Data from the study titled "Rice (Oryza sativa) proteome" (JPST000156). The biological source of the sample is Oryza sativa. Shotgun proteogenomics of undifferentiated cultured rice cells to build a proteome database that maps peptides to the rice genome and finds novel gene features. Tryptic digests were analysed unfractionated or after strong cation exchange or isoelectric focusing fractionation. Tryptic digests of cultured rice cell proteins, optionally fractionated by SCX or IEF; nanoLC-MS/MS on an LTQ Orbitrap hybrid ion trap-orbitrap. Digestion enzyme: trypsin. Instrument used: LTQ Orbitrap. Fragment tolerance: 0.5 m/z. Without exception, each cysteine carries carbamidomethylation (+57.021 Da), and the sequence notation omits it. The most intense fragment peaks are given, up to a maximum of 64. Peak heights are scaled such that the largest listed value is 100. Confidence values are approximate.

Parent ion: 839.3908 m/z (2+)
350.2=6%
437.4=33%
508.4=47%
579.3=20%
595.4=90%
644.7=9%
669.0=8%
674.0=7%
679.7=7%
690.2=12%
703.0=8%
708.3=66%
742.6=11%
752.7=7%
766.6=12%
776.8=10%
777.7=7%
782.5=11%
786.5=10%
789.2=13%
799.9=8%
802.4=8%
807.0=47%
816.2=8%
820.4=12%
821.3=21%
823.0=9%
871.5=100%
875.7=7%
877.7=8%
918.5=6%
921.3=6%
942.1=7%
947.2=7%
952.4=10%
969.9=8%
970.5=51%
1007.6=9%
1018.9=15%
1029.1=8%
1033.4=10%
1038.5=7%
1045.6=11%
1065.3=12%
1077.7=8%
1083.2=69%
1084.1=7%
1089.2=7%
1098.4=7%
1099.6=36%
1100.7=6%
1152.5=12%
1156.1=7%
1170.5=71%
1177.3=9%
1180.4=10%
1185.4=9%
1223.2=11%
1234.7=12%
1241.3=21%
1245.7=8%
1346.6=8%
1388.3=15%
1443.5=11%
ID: AYDSAAEVYLSAFDR
Match probability: 99%
Other possibilities: n/a
Modified residues: none
Molecular formula: C75H108N18O26
Calculated mass: 1676.7682 Da
Precursor mass error: -0.7 ppm
Share of listed intensity explained: 51%
Cleavages seen: 6 of 14
Matched peaks:
| m/z | ion |
|---|---|
| 350.2 | b3 |
| 437.4 | y3 or b4 |
| 508.4 | y4 or b5 |
| 579.3 | b6 |
| 595.4 | y5 |
| 690.2 | b7-H2O |
| 708.3 | b7 or y6 |
| 871.5 | y7 |
| 952.4 | b9-H2O |
| 970.5 | y8 |
| 1099.6 | y9 |
| 1100.7 | y9 13C |
| 1152.5 | b11-H2O or y10-H2O |
| 1170.5 | y10 or b11 |
| 1443.5 | y13 |